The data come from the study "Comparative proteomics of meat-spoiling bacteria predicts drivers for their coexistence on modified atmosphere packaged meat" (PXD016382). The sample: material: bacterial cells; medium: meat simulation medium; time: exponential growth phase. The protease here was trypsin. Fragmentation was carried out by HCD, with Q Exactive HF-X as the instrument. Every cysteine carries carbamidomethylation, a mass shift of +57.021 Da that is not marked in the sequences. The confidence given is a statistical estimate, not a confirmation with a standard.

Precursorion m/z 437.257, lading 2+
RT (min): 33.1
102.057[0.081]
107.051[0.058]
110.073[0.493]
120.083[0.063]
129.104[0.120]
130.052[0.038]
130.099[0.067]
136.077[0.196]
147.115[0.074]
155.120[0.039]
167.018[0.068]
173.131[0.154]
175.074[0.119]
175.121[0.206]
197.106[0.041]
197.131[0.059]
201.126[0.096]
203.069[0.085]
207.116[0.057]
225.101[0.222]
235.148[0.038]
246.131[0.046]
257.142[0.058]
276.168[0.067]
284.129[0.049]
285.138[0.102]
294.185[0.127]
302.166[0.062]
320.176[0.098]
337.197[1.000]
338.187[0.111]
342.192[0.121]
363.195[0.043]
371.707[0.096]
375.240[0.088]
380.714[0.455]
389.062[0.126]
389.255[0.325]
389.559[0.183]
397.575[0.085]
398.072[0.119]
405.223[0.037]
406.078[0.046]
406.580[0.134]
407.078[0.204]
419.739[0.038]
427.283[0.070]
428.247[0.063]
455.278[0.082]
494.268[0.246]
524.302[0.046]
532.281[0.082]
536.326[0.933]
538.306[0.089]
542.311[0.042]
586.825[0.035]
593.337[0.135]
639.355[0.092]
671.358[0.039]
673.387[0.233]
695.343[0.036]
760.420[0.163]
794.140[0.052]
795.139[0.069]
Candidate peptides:
1. LSHFLTR 99%
Mods: none
Chemical formula: C40H64N12O10
Calculated monoisotopic mass: 872.4868 Da
Matched intensity: 57%
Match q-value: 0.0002
Source protein: Aminotransferase (RAK27_05955, A0AAW9K0Z6)
Protein positions: 364-370
Organism: Carnobacterium maltaromaticum
Order not shown by the fragments: none
Marked peaks:
| m/z | ion |
|---|---|
| 110.073 | immonium H |
| 120.083 | immonium F |
| 173.131 | a2 |
| 175.121 | y1 |
| 197.106 | internal SH-CO |
| 201.126 | b2 |
| 225.101 | internal SH |
| 257.142 | internal HF-CO |
| 276.168 | y2 |
| 285.138 | internal HF |
| 320.176 | b3-H2O |
| 337.197 | y5²⁺ |
| 338.187 | b3 |
| 371.707 | y6-H2O²⁺ |
| 380.714 | y6²⁺ |
| 389.255 | y3 |
| 428.247 | precursor-H2O²⁺ |
| 536.326 | y4 |
| 673.387 | y5 |
| 760.420 | y6 |
Probably co-isolated: RGAGISETYTVR, 3+, precursor 437.24. Ions: b4 342.192, y3 375.240, b5 455.278, y4 538.306, b6 542.311, y5 639.355, b7 671.358